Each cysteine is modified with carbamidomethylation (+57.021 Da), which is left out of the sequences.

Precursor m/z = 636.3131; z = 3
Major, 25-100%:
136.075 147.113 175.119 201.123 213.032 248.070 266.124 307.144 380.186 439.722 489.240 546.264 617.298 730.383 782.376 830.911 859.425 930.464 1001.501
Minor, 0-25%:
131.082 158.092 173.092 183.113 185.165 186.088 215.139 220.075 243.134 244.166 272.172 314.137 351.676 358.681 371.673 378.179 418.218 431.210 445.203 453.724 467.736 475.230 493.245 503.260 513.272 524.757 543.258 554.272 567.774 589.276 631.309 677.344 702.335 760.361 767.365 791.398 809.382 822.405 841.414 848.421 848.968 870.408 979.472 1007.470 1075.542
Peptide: HQK(+43.01)HQGFAAELAANADR
How sure: moderate, 80%
Close rivals: none
Neutral mass: 1905.917 Da
Ions assigned: 175.12 y1 | 617.30 y6 | 730.38 y7 | 859.43 y8 | 930.46 y9 | 546.26 y5 | 1001.50 y10 | 380.19 b6 2+ | 489.24 b8 2+ | 266.12 b2 | 453.72 b7 2+ | 589.28 b10 2+ | 475.23 y4 | 215.14 internal EL-CO | 524.76 b9 2+ | 841.41 y8-H2O | 158.09 y1-NH3 | 371.67 b6-NH3 2+ | 186.09 internal QG | 702.34 b5 | 243.13 internal EL | 445.20 b7-NH3 2+ | 351.68 b5 2+

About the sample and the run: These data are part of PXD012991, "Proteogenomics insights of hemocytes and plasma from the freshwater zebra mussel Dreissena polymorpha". Sample organism: Dreissena polymorpha. The digest was prepared with trypsin. Spectrometer: Q Exactive.